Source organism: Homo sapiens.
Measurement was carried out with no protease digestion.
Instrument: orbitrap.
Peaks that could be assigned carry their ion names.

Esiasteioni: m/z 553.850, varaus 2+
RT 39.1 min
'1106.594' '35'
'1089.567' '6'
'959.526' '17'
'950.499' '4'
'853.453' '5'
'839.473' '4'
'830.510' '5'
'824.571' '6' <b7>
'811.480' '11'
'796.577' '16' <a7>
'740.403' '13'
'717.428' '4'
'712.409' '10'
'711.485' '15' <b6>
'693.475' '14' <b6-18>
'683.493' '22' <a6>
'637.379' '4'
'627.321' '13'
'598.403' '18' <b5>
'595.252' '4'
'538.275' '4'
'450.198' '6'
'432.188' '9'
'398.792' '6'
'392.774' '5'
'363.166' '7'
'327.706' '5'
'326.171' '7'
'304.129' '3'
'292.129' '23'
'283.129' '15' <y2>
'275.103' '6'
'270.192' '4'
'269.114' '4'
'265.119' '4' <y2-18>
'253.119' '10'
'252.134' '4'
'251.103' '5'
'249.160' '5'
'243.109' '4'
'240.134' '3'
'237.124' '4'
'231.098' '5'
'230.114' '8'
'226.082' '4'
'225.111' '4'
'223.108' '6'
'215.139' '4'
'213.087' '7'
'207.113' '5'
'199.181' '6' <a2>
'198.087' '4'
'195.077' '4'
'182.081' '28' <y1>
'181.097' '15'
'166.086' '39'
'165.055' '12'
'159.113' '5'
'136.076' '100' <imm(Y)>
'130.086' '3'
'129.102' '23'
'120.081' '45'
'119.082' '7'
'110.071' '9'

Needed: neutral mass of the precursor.
It comes to 1105.685 Da, via (m/z − 1.00728) × 2.

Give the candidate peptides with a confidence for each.
IIRSKIITY
Estimated confidence: 99%

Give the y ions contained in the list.
y1 and y2.

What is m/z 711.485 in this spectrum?
mz=711.485; ion=b6; description=the first 6 residues (IIRSKI), charge 1+